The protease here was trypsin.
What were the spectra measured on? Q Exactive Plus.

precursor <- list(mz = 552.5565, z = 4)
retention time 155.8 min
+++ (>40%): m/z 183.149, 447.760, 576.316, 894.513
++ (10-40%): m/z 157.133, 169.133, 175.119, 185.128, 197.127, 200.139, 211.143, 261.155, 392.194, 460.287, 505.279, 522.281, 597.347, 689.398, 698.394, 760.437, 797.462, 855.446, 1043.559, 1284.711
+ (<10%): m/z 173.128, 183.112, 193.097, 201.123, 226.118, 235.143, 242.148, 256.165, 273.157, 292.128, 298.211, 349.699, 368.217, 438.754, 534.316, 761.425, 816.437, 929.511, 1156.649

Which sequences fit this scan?
NLQRPYTVAIAGYALALMNK
How sure: almost certain, 99%

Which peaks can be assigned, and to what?
  576.32 y5
  1043.56 b9
  698.39 y19+++
  261.16 y2
  157.13 internal-AI-CO
  505.28 y4
  689.40 y6
  185.13 internal-AI
  392.19 y3
  1284.71 b12
  522.28 b9++
  760.44 y7
  200.14 a2
  855.45 b7-H2O
  1156.65 b10
  292.13 internal-AGY
  242.15 internal-LQ
  816.44 b15++
  298.21 internal-LAL
  201.12 internal-TV
  173.13 internal-TV-CO
  256.17 internal-AIA
  183.11 internal-TV-H2O

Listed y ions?
y2, y3, y4, y5, y6, y7 and y19.

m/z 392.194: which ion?
The ion observed at m/z 392.194 is y3. It represents the last 3 residues (MNK), charge 1+.

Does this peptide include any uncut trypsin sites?
Missed cleavages: none.

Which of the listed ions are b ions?
b9, b10, b12 and b15.